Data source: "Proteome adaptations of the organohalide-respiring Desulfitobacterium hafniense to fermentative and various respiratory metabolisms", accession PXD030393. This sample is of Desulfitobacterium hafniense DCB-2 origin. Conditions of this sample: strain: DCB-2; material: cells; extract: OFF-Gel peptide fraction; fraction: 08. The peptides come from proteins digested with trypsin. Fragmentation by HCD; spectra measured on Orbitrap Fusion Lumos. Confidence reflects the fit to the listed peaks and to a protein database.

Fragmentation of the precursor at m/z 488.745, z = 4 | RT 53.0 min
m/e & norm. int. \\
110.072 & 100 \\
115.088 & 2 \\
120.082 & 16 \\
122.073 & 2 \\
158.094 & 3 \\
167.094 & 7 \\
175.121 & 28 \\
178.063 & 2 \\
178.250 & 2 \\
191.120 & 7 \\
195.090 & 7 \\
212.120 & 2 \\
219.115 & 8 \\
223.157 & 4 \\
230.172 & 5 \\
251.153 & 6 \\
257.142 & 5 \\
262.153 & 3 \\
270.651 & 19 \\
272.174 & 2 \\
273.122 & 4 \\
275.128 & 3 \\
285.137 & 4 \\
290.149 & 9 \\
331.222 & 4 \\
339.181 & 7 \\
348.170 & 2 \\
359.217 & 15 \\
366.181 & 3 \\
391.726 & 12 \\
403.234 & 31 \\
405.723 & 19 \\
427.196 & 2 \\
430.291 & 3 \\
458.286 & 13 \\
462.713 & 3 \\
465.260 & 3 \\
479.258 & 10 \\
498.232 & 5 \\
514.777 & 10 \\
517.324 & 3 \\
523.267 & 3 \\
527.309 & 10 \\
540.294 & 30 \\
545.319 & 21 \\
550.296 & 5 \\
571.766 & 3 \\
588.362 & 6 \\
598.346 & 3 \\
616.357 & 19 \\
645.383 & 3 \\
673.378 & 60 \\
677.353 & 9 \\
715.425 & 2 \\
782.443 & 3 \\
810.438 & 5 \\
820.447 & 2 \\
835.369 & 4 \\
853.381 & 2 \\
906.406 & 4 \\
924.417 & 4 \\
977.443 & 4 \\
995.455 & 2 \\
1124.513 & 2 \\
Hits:
- [+229.1629]-EVSAGHFAAC[+57.0215]H[+15.9949]HLDR | likely
Measured neutral mass: 1950.951 Da
Marked peaks: immonium H (110.072), immonium F (120.082), y1-NH3 (158.094), int(GH-CO) (167.094), y1 (175.121), int(FA-CO) (191.120), int(GH) (195.090), int(FA) (219.115), int(HL-CO) (223.157), intact tag (230.172), int(HL) (251.153), int(HF-CO) (257.142), y4^2 (270.651), y2-NH3 (273.122), int(HF) (285.137), y2 (290.149), a1 (331.222), b1 (359.217), int(HLD) (366.181), y3 (403.234), b6^2 (405.723), y6^2 (427.196), a2 (430.291), b2 (458.286), y7^2 (462.713), b7^2 (479.258), y8^2 (498.232), b8^2 (514.777), a3 (517.324), y4-NH3 (523.267), b3-H2O (527.309), y4 (540.294), b3 (545.319), b9^2 (550.296), y9^2 (571.766), a4 (588.362), b4-H2O (598.346), b4 (616.357), a5 (645.383), b5 (673.378), a6 (782.443), b6 (810.438), y6-H2O (835.369), y6 (853.381), y7-H2O (906.406), y7 (924.417), y8-H2O (977.443), y8 (995.455), y9-H2O (1124.513)